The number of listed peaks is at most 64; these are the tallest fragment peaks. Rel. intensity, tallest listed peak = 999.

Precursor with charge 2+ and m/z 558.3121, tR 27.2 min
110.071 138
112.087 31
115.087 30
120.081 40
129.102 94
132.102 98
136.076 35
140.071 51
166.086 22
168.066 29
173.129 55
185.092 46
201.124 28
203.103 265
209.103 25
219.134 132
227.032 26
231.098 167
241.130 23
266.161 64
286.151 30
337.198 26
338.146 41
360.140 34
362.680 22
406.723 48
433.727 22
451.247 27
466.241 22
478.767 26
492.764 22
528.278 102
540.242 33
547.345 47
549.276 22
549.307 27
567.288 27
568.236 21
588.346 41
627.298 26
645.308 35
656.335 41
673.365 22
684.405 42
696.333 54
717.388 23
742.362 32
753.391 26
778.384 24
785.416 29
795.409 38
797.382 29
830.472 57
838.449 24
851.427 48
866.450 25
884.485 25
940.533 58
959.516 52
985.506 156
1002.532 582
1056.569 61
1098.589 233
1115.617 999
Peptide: RELEQRATL - 0.90
Modifications: none | Bonds covered: 7 of 8 | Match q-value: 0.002 | Protein: 3 beta-hydroxysteroid dehydrogenase type 7 (HSD3B7, Q9H2F3) | Taxon: Homo sapiens | Observed mass: 1114.610 Da | Stretches of unproven order: A7-T8
Matched peaks:
112.09	immonium R-NH3
132.10	y1
286.15	b2
406.72	b6 2+
433.73	b7-NH3 2+
492.76	b8 2+
528.28	b4
549.31	parent-H2O 2+
588.35	y5
656.34	b5
717.39	y6
795.41	b6-NH3
830.47	y7
866.45	b7-NH3
959.52	y8
1115.62	parent
Further peaks fit a co-eluting peptide: TEEAHKTVSL [z=2] - y2 219.13, b2 231.10, b3 360.14, y5 547.35, b5 568.24, y6 684.41, b6 696.33, b7 797.38, y8 884.49

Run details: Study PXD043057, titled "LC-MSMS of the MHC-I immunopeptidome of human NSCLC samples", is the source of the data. The origin of the sample is Homo sapiens. Sample conditions: material: lung tumor tissue; clinical group: non-small cell lung carcinoma; extract: MHC class I immunoprecipitation (W6/32), eluted peptides. Which protease was used? None; the peptides were measured undigested. Acquisition instrument: orbitrap.